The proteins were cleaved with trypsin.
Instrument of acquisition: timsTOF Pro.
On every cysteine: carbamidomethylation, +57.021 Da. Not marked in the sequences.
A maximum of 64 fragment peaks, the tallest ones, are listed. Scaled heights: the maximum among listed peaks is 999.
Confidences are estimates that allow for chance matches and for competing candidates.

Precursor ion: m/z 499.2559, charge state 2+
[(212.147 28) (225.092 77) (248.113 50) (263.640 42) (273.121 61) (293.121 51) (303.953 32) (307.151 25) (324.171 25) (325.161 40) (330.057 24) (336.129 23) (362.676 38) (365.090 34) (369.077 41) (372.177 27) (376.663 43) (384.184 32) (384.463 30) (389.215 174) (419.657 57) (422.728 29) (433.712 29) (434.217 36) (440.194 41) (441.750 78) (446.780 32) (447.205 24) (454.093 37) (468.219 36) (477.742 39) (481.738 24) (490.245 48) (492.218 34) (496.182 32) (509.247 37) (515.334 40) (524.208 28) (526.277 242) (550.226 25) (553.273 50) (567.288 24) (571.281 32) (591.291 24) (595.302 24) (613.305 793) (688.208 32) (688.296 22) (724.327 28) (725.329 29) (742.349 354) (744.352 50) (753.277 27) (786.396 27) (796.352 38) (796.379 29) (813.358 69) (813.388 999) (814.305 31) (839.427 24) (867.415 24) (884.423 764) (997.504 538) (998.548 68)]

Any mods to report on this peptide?
The answer is no.

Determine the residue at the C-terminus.
It is arginine (R).

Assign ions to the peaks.
389.215 = y3, 526.277 = y4, 263.640 = y4++, 613.305 = y5, 742.349 = y6, 813.388 = y7, 884.423 = y8, 273.121 = y2-NH3, 509.247 = y4-NH3, 595.302 = y5-H2O, 725.329 = y6-NH3, 362.676 = y6-H2O++, 796.352 = y7-NH3, 433.712 = y8-H2O++, 591.291 = b6-H2O, 490.245 = p-H2O++, 997.504 = p

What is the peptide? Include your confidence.
LAAESHVDR
Estimated confidence: very high

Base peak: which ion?
m/z 813.388 is labelled y7, which refers to the last 7 residues (AESHVDR), charge 1+.

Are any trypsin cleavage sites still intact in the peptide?
The peptide contains none.

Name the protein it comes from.
dTDP-glucose 4,6-dehydratase (rfbB, A0A0H3CDX1), residues 85 to 93.